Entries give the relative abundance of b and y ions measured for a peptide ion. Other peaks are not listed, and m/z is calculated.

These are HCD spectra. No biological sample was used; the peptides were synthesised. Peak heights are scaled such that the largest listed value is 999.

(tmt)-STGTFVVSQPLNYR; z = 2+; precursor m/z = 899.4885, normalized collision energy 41
[
175.119;500 [y1]
317.202;420 [b1]
338.182;180 [y2]
418.250;160 [b2]
452.225;100 [y3]
475.271;240 [b3]
565.309;40 [y4]
576.319;579 [b4]
662.362;350 [y5]
723.387;999 [b5]
790.421;60 [y6]
822.456;679 [b6]
877.453;170 [y7]
921.524;210 [b7]
976.521;110 [y8]
1008.556;110 [b8]
1075.589;80 [y9]
1136.615;60 [b9]
1222.658;60 [y10]
1323.706;20 [y11]
1380.727;60 [y12]
1481.775;40 [y13]
]

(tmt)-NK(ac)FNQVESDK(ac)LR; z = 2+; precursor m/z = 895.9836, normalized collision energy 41
[
175.119;999 [y1]
288.203;120 [y2]
344.213;719 [b1]
458.309;999 [y3]
514.319;669 [b2]
573.336;50 [y4]
660.367;280 [y5]
661.387;320 [b3]
775.430;260 [b4]
789.410;60 [y6]
888.479;70 [y7]
903.489;160 [b5]
1016.537;30 [y8]
1130.580;30 [y9]
1131.600;80 [b7]
]

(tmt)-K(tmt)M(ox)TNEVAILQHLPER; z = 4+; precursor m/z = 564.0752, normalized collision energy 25
[
175.119;166 [y1]
326.182;375 [y5(2+)]
390.212;83 [y6(2+)]
401.214;728 [y3]
446.754;146 [y7(2+)]
503.296;42 [y8(2+)]
514.298;416 [y4]
538.814;21 [y9(2+)]
539.802;187 [b5(2+)]
580.667;687 [b11(3+)]
589.336;208 [b6(2+)]
618.362;479 [b12(3+)]
624.855;874 [b7(2+)]
651.357;603 [y5]
681.397;999 [b8(2+)]
693.727;166 [b14(3+)]
737.939;375 [b9(2+)]
779.416;291 [y6]
801.968;458 [b10(2+)]
892.500;104 [y7]
]

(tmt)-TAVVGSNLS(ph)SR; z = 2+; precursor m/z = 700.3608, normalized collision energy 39
[
175.119;679 [y1]
262.151;310 [y2]
331.218;729 [b1]
402.255;819 [b2]
501.323;999 [b3]
600.392;480 [b4]
657.413;230 [b5]
744.445;240 [b6]
858.488;220 [b7]
]

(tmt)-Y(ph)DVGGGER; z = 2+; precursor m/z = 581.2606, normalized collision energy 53
[
175.119;999 [y1]
304.162;50 [y2]
361.183;100 [y3]
418.204;90 [y4]
473.200;190 [b1]
475.226;150 [y5]
574.294;440 [y6]
588.227;849 [b2]
687.295;90 [b3]
689.321;60 [y7]
744.317;80 [b4]
801.338;60 [b5]
858.360;40 [b6]
]